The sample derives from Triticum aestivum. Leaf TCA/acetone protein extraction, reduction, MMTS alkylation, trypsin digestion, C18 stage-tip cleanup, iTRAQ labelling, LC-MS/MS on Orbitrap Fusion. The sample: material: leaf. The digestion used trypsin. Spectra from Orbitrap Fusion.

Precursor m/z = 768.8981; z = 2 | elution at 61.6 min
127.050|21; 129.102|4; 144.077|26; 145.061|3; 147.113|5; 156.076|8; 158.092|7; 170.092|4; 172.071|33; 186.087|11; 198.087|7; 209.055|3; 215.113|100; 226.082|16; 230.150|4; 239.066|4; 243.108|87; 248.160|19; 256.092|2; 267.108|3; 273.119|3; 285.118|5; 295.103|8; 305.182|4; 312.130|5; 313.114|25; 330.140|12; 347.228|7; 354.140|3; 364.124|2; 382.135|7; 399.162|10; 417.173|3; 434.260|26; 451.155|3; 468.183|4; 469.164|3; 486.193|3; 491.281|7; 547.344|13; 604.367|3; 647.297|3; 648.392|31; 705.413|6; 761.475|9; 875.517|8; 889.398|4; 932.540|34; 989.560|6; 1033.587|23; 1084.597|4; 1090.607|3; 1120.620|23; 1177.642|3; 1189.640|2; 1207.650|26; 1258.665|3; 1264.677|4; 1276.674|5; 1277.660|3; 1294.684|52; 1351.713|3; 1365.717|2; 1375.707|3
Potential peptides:
* [Carbamidomethyl]-NASSSTGNITLSVTK 65%
Fragment matches: 147.113 is y1, 248.160 is y2, 347.228 is y3, 434.260 is y4, 547.344 is y5, 648.392 is y6, 761.475 is y7, 875.517 is y8, 932.540 is y9, 1033.587 is y10, 1120.620 is y11, 1207.650 is y12, 1294.684 is y13, 1365.717 is y14, 172.071 is b1, 243.108 is b2, 330.140 is b3, 417.173 is b4, 889.398 is b9, 129.102 is y1-H2O, 230.150 is y2-H2O, 1189.640 is y12-H2O, 1276.674 is y13-H2O, 1277.660 is y13-NH3, 226.082 is b2-NH3, 312.130 is b3-H2O, 313.114 is b3-NH3, 399.162 is b4-H2O, 486.193 is b5-H2O, 144.077 is a1, 215.113 is a2, 273.119 is TGN internal